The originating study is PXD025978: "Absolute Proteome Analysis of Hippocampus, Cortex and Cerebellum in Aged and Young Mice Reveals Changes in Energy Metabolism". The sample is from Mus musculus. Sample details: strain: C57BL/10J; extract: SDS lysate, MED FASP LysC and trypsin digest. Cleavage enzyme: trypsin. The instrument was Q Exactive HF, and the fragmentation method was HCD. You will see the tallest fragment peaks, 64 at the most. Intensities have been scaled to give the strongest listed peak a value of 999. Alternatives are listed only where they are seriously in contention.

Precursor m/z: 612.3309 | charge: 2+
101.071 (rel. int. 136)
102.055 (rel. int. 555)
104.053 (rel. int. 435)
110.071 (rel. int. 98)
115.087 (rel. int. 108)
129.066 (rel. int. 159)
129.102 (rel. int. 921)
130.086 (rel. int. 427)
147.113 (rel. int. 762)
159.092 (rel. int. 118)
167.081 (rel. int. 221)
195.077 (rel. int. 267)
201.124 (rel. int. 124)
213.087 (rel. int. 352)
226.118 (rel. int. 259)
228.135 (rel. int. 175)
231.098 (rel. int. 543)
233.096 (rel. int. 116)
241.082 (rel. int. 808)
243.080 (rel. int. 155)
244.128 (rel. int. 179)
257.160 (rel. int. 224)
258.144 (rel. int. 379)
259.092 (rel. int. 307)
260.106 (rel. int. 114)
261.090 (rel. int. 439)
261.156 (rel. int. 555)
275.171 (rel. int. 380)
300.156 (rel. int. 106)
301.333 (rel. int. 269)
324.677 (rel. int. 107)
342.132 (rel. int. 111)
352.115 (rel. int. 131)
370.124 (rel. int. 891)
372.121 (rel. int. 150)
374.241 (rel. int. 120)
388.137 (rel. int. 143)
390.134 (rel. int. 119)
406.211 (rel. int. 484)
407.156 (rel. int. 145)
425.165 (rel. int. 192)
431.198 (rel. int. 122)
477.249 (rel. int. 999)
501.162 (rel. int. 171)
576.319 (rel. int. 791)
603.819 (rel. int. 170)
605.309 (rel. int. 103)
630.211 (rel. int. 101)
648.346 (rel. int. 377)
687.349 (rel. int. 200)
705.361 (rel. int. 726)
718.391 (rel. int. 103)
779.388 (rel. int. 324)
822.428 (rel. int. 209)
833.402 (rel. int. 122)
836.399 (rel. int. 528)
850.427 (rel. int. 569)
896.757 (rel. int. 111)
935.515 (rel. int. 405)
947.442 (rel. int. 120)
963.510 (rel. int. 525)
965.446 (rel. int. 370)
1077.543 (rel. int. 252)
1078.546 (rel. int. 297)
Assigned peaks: [(147.113, "y1 +K"), (261.156, "y2 +N"), (374.241, "y3 +L"), (576.319, "y5 +MA"), (648.346, "b5"), (324.677, "b5²⁺"), (779.388, "b6 +M"), (850.427, "b7 +A"), (963.510, "b8 +L"), (1077.543, "b9 +N"), (129.102, "y1-H2O"), (130.086, "y1-NH3"), (244.128, "y2-NH3"), (687.349, "y6-NH3"), (833.402, "b7-NH3"), (822.428, "a7"), (935.515, "a8"), (603.819, "prec-NH3²⁺"), (101.071, "imm. Q"), (104.053, "imm. M"), (1078.546, "b9 isotope")]
Sequence: RTVYQMALNK
Assignment confidence: almost certain, 99%
Modifications: none
Error: -1.6 ppm
Matched intensity: 39%
Cleavages seen: 5 of 9
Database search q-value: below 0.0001
Species: Mus musculus
Residues the ladder does not order: R1-Q5
Another precursor seems to contribute: EEEMEVAMQK/2 at m/z 612.27, with b2 259.092, y2 275.171, b3 388.137, y3 406.211, y4 477.249, y6 705.361, y7 836.399, y8 965.446